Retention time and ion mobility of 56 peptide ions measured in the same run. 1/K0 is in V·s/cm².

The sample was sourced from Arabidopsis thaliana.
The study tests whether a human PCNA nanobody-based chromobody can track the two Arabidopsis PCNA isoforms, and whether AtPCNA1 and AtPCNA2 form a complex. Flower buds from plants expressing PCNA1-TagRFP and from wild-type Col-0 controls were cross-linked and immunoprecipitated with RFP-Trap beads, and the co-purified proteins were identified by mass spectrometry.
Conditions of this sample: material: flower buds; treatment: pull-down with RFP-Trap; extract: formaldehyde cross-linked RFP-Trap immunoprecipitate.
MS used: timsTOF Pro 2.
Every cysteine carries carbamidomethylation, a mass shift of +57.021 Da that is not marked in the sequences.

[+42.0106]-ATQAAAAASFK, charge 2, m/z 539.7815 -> 1/K0 0.892, RT 29.6 min
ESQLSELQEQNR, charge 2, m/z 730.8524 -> 1/K0 0.965, RT 19.6 min
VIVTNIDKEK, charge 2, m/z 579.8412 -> 1/K0 0.929, RT 16.7 min
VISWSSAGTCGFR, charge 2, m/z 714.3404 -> 1/K0 0.973, RT 42.5 min
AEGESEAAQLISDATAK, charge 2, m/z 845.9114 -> 1/K0 1.062, RT 48.2 min
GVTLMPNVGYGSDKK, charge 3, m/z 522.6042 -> 1/K0 0.809, RT 36.3 min
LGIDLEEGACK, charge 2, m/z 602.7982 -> 1/K0 0.893, RT 36.9 min
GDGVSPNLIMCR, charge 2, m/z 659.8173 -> 1/K0 0.918, RT 39.9 min
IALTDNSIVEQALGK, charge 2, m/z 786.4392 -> 1/K0 1.040, RT 63.4 min
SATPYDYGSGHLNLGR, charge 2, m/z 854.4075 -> 1/K0 1.072, RT 31.4 min
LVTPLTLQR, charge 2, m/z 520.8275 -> 1/K0 0.846, RT 44.5 min
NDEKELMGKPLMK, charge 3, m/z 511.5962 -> 1/K0 0.835, RT 22.9 min
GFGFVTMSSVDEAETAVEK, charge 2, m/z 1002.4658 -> 1/K0 1.167, RT 65.0 min
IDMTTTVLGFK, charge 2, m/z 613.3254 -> 1/K0 0.925, RT 60.3 min
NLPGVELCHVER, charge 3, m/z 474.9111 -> 1/K0 0.790, RT 33.5 min
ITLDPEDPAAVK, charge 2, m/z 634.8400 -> 1/K0 0.930, RT 37.2 min
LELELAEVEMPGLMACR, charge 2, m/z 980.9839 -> 1/K0 1.154, RT 74.9 min
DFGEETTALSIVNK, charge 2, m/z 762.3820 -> 1/K0 1.015, RT 51.5 min
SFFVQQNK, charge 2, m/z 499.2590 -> 1/K0 0.831, RT 25.0 min
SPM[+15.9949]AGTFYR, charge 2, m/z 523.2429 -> 1/K0 0.814, RT 18.2 min
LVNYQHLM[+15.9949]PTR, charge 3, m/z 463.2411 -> 1/K0 0.808, RT 21.2 min
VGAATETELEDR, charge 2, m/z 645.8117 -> 1/K0 0.932, RT 16.9 min
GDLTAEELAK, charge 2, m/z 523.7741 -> 1/K0 0.843, RT 23.1 min
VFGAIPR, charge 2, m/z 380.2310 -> 1/K0 0.759, RT 27.8 min
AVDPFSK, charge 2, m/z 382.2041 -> 1/K0 0.755, RT 22.7 min
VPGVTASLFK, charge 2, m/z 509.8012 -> 1/K0 0.827, RT 47.4 min
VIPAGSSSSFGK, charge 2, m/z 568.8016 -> 1/K0 0.886, RT 18.7 min
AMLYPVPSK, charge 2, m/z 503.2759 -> 1/K0 0.837, RT 33.1 min
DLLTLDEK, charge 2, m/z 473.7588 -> 1/K0 0.820, RT 40.4 min
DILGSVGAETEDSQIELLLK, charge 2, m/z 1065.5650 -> 1/K0 1.209, RT 75.2 min
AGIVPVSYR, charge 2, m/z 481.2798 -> 1/K0 0.838, RT 31.4 min
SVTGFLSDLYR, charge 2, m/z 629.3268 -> 1/K0 0.924, RT 66.1 min
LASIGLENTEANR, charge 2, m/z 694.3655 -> 1/K0 1.005, RT 29.6 min
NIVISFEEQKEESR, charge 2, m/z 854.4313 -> 1/K0 1.137, RT 36.5 min
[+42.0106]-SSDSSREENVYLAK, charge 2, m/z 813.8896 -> 1/K0 1.113, RT 20.3 min
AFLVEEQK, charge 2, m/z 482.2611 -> 1/K0 0.821, RT 25.8 min
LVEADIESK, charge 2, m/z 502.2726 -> 1/K0 0.864, RT 18.7 min
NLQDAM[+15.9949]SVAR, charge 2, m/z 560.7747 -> 1/K0 0.857, RT 14.5 min
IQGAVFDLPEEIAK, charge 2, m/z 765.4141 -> 1/K0 1.036, RT 66.2 min
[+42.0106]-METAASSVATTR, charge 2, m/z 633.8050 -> 1/K0 0.984, RT 30.3 min
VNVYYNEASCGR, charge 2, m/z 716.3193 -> 1/K0 0.967, RT 18.7 min
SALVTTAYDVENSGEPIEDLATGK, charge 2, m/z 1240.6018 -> 1/K0 1.225, RT 63.4 min
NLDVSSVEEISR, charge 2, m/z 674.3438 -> 1/K0 0.949, RT 39.4 min
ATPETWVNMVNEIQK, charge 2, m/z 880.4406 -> 1/K0 1.082, RT 65.0 min
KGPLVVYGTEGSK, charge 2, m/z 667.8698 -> 1/K0 0.941, RT 20.9 min
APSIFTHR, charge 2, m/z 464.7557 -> 1/K0 0.790, RT 20.2 min
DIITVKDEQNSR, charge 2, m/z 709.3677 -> 1/K0 1.009, RT 18.0 min
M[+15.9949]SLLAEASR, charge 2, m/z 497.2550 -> 1/K0 0.827, RT 23.9 min
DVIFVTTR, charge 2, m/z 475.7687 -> 1/K0 0.818, RT 38.0 min
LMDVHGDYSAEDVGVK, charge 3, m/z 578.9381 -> 1/K0 0.817, RT 30.5 min
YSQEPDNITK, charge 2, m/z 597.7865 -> 1/K0 0.898, RT 13.7 min
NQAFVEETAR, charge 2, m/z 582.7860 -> 1/K0 0.878, RT 17.4 min
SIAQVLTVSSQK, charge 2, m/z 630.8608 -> 1/K0 0.966, RT 39.2 min
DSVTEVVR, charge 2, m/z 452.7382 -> 1/K0 0.796, RT 18.9 min
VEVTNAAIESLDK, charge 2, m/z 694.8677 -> 1/K0 0.961, RT 39.7 min
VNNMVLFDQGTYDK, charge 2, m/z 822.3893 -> 1/K0 1.054, RT 47.5 min